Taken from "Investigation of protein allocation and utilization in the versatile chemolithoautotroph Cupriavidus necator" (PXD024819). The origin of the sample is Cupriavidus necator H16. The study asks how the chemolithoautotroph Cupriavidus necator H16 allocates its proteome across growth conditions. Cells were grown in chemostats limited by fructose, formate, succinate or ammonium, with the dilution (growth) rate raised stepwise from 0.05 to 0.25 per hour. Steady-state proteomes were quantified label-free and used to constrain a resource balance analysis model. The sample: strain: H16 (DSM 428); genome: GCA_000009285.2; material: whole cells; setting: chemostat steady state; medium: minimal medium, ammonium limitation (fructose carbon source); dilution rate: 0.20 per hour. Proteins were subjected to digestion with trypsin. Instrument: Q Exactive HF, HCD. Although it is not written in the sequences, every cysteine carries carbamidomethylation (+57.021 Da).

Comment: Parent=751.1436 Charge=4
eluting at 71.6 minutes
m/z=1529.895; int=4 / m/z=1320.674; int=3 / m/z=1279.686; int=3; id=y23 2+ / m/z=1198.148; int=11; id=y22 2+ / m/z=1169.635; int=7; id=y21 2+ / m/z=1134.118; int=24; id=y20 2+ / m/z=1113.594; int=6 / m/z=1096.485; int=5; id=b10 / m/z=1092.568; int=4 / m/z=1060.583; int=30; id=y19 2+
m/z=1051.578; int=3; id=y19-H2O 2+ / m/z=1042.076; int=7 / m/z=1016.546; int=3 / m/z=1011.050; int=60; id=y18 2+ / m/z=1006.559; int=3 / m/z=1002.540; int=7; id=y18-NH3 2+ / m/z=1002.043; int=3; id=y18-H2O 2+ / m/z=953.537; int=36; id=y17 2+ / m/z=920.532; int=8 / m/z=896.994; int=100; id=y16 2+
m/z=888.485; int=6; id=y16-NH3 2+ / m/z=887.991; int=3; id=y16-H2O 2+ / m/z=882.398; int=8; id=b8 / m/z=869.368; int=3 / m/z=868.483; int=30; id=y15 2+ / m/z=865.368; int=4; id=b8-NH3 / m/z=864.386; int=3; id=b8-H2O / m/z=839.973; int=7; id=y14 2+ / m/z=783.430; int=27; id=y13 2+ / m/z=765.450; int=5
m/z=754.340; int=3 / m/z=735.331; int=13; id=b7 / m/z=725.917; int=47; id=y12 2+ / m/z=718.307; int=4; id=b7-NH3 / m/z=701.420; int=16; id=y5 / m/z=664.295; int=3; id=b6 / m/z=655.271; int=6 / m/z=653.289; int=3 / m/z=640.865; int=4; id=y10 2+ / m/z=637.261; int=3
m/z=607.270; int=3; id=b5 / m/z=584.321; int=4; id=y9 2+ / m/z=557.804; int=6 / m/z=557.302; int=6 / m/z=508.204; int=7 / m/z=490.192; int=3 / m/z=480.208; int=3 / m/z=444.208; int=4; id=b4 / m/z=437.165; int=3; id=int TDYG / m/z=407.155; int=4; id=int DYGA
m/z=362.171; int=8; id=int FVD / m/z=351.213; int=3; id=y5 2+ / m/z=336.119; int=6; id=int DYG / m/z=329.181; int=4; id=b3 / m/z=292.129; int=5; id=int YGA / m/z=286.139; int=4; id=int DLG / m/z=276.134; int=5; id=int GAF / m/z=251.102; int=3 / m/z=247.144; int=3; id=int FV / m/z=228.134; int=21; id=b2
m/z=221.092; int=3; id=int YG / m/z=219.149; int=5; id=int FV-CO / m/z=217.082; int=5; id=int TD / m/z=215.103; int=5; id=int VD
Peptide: NITDYGAFVDLGGIDGLLHITDLAWRR
ID confidence: near certain
Elemental formula: C136H209N37O40
Monoisotopic mass: 3000.5458 Da
Error: -0.2 ppm
Cleavages seen: 17 of 26
Protein's organism: Cupriavidus necator
Measured neutral mass: 3000.545 Da
Residues whose order the peaks leave open: N1-I2, G16-L17, H19-D22, L23-R27